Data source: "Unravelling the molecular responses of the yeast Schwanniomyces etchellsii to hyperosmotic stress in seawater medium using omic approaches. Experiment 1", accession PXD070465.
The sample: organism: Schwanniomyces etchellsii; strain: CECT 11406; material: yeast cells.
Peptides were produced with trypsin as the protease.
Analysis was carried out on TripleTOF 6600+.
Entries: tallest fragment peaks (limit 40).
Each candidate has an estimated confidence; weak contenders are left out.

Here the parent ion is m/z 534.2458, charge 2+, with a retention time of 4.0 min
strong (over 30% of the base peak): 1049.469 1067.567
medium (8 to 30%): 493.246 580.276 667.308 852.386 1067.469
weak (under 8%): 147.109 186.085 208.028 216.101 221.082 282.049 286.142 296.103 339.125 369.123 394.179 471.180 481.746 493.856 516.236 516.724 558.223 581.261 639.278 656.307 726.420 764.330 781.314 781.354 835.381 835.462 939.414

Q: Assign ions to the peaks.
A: 394.179 y3 | 493.246 y4 | 580.276 y5 | 667.308 y6 | 781.354 y7 | 852.386 y8 | 939.414 y9 | 216.101 b2 | 764.330 y7-NH3 | 471.180 b5-NH3 | 558.223 b6-NH3 | 656.307 b7-H2O

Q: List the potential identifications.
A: QSANSSVSC(cam)K
P(correct): 0.90

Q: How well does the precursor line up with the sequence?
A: The error is +5.4 ppm relative to the theoretical m/z of 534.2429.

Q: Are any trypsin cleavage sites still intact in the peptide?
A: None were missed.